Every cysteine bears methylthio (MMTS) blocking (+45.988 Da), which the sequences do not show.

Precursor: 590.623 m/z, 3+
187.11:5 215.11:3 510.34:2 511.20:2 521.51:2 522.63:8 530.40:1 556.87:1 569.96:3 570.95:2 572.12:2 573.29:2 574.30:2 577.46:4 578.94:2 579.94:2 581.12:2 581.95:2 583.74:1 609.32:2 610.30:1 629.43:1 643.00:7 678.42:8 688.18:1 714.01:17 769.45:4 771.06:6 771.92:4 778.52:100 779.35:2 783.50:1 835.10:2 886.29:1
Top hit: TLEAAIESETSGDYKR 90%
Modifications: none | Chemical formula: C74H120N20O30 | Bond coverage: 4 of 15 | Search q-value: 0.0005 | Protein match: Annexin (BEMITA_LOCUS1786, A0A9P0A1R5) | Position in protein: 491-506 | Species: Bemisia tabaci | Precursor neutral mass: 1768.847 Da
Fragment annotation: y14++ at 778.52, y13++ at 714.01, y12++ at 678.42, y11++ at 643.00, a2 at 187.11, y14-H2O++ at 769.45, y10-H2O++ at 577.46, b2 at 215.11

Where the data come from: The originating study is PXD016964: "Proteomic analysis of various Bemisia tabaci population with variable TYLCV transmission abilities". Species of origin: Bemisia tabaci. Sample conditions: material: whole adult insects; medium: cotton seedlings. Protease used: trypsin. Mass spectrometer used: LTQ Orbitrap Velos. MS2 resolution: low (0.5 m/z tolerance).